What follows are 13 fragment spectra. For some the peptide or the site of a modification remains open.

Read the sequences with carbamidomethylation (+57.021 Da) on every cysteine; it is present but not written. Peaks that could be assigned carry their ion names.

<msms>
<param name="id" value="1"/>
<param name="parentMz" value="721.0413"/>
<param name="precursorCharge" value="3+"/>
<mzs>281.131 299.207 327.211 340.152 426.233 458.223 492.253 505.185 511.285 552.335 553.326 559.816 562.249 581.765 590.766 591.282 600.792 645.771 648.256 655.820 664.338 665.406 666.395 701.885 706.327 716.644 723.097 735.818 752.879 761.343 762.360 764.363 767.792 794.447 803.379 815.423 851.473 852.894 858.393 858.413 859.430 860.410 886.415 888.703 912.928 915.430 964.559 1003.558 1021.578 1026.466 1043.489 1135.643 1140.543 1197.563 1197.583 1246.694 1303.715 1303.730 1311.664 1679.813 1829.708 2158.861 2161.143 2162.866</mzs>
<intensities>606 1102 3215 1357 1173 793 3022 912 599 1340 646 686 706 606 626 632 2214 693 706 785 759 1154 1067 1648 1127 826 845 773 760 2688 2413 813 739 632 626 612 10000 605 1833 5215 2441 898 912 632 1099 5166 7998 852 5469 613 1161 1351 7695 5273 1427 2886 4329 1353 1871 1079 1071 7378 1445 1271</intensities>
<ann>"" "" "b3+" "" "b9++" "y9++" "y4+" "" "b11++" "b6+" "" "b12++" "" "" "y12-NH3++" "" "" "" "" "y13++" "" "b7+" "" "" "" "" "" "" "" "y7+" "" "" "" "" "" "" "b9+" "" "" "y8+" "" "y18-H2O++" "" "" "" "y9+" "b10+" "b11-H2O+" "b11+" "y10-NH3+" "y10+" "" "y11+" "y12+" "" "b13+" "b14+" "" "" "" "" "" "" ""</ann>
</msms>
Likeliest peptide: RGLPGALGEIGPQGPPGDP(+15.99)GFR (0.65); else RGLPGALGEIGPQGPP(+15.99)GDPGFR (0.05)
The fragments leave the site open.

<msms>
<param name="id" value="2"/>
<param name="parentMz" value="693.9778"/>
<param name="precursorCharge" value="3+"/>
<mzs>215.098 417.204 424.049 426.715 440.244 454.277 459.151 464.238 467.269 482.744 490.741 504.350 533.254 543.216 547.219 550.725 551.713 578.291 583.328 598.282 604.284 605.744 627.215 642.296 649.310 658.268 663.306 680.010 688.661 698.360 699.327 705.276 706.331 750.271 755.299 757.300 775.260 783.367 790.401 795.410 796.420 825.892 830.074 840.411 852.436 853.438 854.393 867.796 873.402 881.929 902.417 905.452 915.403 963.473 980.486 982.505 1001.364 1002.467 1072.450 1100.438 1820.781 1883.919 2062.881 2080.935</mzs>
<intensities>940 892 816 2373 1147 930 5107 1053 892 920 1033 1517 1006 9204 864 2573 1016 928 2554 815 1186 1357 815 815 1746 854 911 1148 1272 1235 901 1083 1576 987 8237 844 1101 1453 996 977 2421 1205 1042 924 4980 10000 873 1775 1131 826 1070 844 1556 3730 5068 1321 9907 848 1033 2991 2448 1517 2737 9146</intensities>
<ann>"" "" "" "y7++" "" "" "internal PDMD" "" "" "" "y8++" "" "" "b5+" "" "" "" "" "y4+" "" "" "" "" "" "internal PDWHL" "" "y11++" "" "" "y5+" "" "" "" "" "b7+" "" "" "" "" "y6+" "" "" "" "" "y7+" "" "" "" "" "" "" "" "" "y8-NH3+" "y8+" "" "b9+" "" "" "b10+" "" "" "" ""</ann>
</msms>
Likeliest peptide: M(+15.99)D(-18.01)INAPDMDVQGPDWHLK (0.30)

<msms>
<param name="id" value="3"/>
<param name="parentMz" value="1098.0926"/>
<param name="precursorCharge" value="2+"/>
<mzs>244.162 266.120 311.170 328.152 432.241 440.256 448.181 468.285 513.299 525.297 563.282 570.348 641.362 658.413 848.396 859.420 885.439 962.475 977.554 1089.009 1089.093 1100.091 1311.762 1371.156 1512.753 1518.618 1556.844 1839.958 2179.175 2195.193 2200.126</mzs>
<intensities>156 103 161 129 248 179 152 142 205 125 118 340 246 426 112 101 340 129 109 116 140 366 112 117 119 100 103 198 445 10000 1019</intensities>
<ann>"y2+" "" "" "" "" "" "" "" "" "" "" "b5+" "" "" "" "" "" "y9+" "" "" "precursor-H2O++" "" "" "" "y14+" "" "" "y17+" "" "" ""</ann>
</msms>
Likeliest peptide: EILTLLQ(+0.98)GVHQGTGFQDIPK (0.35); else EILTLLQGVHQ(+0.98)GTGFQDIPK (0.30); else EILTLLQGVHQGTGFQ(+0.98)DIPK (0.05)
The fragments leave the site open.

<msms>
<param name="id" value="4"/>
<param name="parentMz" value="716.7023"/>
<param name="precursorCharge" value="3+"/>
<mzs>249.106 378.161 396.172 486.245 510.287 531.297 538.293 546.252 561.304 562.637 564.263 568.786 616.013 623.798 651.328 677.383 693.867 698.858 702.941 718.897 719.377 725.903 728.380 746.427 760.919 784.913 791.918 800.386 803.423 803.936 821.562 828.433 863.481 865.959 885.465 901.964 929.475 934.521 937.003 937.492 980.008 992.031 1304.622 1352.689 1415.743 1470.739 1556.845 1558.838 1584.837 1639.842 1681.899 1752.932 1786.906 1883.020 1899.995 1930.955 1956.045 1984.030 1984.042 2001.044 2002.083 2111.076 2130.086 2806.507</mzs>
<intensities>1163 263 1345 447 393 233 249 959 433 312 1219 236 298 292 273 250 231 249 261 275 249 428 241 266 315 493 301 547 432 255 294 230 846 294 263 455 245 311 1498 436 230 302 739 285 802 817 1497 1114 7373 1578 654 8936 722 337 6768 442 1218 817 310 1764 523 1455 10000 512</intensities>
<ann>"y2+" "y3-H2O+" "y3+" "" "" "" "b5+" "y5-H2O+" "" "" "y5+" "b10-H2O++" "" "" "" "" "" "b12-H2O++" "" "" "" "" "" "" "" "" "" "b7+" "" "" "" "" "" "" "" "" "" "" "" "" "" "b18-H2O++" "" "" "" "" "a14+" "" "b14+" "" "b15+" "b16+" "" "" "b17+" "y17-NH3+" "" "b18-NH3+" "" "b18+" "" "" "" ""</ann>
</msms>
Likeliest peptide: LSSLHDFKPELFGLPAFTE (0.80)

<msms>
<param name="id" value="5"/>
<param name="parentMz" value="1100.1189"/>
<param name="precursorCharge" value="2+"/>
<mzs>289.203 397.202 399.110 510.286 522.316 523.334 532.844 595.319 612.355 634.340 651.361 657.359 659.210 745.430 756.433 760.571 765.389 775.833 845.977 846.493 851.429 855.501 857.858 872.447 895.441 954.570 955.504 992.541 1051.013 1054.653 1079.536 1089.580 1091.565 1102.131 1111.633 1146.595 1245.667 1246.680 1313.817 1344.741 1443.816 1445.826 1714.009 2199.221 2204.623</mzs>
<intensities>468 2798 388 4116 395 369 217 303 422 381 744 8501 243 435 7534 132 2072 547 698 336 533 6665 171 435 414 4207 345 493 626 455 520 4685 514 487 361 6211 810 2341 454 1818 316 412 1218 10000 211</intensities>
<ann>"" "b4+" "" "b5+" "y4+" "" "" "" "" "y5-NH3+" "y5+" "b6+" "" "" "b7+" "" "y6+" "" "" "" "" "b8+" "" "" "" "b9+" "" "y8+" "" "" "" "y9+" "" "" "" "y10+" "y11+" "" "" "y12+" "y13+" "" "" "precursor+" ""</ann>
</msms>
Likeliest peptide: (+26.02)-AGIEIFVVVVGPQVNEPHIR (0.90)
Mods: an acetaldehyde adduct on the N-terminus | Precursor error: +0.9 ppm | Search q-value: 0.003 | Residues the ladder does not order: A1-E4, Q13-V14, P17-R20

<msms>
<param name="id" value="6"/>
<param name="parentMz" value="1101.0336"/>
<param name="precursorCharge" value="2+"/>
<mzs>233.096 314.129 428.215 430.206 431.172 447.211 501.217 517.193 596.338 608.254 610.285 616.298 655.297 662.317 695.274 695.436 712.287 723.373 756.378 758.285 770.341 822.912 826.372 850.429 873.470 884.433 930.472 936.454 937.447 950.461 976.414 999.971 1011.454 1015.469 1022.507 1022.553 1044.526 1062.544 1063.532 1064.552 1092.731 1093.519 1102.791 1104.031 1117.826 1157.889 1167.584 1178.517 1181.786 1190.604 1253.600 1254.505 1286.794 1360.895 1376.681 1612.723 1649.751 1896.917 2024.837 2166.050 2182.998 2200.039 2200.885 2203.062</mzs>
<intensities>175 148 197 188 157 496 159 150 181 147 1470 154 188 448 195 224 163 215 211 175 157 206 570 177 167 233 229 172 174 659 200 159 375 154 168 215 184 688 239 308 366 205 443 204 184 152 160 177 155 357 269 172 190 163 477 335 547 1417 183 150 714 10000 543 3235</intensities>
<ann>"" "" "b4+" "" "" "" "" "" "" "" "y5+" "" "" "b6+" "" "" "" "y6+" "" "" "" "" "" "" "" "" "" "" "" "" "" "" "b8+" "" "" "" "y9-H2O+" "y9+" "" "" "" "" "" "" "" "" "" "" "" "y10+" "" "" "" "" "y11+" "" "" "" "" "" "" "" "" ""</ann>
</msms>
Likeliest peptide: LGQESFYWQLPEIYQGDK (0.90)
Mods: none | Precursor error: +2.3 ppm | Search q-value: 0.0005 | Residues the ladder does not order: L1-E4, S5-F6, L10-E12, Y14-K18

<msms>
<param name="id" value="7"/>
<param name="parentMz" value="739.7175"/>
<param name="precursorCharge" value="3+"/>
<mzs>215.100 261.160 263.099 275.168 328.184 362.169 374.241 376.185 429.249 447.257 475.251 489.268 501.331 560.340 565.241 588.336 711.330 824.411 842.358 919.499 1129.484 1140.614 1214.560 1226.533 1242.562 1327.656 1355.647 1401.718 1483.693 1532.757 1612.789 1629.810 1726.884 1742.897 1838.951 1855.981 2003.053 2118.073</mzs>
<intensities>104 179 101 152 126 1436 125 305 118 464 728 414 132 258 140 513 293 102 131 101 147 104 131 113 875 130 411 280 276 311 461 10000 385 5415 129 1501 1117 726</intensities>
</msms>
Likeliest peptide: no confident match

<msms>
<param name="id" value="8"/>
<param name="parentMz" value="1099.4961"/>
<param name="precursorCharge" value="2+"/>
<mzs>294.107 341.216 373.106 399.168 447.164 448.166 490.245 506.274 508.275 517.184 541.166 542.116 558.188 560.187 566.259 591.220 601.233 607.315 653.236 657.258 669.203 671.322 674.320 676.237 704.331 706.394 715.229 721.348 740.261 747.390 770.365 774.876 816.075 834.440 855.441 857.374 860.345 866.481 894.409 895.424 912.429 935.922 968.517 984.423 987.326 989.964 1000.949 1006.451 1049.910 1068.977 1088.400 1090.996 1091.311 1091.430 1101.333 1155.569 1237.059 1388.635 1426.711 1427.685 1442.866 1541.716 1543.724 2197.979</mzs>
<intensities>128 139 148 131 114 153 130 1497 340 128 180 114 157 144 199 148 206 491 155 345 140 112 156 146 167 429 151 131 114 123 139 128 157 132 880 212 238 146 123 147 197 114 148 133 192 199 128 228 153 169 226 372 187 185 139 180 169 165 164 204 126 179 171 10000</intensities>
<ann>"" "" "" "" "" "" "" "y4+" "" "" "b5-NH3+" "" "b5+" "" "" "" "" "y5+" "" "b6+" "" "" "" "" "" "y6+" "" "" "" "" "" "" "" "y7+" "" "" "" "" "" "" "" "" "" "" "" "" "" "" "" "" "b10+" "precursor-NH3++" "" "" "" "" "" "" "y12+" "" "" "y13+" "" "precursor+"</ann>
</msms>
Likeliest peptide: CPN(+0.98)GQVDSNDIYQVTPAYR (0.85); else CPNGQ(+0.98)VDSNDIYQVTPAYR (0.05)
The fragments leave the site open.
Mods: deamidation on N3 | Precursor error: +1.4 ppm | Residues the ladder does not order: C1-Q5, S8-D10, I11-Y12, P16-R19

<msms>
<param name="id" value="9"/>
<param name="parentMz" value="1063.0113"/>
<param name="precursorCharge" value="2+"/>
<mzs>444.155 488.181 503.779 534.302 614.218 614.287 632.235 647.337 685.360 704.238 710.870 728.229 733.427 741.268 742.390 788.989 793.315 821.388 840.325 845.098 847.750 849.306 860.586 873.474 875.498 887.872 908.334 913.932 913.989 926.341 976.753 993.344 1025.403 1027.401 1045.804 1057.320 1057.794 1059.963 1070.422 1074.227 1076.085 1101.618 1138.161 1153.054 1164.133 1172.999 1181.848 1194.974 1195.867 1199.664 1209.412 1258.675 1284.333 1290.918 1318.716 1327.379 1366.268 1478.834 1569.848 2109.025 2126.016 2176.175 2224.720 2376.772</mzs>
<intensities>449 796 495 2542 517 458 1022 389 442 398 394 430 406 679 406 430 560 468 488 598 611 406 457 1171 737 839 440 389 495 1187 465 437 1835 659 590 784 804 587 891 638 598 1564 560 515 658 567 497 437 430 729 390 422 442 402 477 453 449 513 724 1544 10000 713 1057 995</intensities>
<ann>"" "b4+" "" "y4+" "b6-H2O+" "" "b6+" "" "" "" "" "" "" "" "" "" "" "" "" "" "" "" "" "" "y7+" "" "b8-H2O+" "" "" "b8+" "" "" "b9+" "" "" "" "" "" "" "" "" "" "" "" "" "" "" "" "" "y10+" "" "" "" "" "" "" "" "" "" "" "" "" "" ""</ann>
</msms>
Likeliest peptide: WN(+0.98)GEGSMYVPQDLLPVYR (0.70)

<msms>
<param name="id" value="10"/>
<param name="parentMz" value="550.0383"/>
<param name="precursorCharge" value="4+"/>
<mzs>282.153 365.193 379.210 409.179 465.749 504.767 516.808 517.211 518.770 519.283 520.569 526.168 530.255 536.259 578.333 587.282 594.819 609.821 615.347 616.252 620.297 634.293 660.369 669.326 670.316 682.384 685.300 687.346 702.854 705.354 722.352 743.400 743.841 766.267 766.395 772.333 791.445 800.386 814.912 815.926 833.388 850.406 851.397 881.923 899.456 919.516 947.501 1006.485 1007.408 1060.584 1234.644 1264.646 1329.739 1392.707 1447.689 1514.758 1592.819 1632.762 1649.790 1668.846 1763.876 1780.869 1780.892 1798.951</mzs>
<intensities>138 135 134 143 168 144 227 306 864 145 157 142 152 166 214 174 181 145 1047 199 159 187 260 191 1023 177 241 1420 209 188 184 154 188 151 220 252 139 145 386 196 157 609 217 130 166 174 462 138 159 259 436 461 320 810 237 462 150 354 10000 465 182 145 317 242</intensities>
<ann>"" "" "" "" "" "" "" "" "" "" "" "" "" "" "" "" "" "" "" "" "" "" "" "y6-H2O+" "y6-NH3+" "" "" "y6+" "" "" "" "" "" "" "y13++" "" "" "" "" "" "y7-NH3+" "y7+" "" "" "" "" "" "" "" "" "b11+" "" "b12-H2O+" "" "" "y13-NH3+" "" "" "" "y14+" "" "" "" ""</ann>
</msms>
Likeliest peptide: SSILQHERPVSIYQSSID(-18.01)R (0.15); else SSILQHERPVSIYQS(-18.01)SIDR (0.10); else SSILQHERPVSIYQSS(-18.01)IDR (0.10)
The fragments leave the site open.

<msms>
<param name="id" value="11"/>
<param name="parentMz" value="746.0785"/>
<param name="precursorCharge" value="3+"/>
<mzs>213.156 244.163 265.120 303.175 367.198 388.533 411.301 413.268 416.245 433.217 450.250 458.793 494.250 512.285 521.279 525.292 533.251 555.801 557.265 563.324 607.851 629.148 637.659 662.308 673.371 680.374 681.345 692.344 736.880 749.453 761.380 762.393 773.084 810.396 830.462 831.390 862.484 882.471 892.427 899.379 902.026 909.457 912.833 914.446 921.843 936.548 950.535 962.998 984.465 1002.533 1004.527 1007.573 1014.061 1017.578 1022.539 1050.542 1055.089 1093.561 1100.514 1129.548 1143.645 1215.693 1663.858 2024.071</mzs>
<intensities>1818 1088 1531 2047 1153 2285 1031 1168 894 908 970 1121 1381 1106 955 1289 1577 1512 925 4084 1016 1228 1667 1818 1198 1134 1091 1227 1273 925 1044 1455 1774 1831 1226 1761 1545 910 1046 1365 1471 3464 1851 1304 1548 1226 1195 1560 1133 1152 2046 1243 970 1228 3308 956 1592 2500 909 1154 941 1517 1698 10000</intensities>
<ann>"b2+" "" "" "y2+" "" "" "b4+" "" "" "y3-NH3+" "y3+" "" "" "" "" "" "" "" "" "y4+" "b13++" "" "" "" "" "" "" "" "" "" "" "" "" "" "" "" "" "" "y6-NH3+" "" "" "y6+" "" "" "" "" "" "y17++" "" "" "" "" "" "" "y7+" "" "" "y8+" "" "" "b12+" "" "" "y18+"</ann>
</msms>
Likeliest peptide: VLVVGAHGPLEAALQW(+31.99)LFQR (0.40)

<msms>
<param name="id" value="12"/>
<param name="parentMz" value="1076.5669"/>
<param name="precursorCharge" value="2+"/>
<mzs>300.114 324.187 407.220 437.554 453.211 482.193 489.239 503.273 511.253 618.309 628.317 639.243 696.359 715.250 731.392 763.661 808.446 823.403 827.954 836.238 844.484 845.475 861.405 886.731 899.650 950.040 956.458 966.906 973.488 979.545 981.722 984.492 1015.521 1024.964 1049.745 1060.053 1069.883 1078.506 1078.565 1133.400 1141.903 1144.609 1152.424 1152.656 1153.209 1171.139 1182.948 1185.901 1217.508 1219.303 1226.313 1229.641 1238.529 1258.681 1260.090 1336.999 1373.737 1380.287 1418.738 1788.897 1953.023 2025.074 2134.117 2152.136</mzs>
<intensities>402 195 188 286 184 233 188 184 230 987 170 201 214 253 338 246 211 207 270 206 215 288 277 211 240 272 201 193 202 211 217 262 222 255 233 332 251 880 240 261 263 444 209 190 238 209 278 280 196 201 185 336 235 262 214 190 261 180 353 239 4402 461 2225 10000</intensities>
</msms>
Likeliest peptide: none found

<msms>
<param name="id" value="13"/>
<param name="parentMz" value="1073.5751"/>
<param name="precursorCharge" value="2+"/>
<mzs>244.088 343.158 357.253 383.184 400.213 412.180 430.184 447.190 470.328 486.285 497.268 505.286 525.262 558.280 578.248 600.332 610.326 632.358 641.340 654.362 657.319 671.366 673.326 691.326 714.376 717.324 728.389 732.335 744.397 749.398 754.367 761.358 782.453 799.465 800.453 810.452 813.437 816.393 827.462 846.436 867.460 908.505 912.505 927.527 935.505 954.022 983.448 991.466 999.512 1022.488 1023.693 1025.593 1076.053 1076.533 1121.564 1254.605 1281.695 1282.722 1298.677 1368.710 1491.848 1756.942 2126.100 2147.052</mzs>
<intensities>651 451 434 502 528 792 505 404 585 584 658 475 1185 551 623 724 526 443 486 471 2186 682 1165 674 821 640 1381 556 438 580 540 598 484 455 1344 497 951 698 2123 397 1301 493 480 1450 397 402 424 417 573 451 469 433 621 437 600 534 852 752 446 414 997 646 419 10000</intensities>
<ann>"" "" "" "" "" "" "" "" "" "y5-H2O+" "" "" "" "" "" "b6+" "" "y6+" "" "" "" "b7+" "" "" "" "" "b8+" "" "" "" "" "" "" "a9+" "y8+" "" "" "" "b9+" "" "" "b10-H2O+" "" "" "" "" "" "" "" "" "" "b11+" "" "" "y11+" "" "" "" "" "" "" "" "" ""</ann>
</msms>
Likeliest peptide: ISALQSAGVVVSM(+15.99)SPAQLGTTI (0.90)
Mods: oxidation on M13 | Precursor error: +0.2 ppm | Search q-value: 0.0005 | Residues the ladder does not order: I1-S6, S12-S14, P15-A16, Q17-I22

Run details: The analysed material came from Mus musculus. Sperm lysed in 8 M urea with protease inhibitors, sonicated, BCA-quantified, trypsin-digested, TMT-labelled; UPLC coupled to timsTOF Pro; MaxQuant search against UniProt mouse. Protease used: trypsin. Measured on timsTOF Pro. Note that fragments of known charge are reported as if singly charged.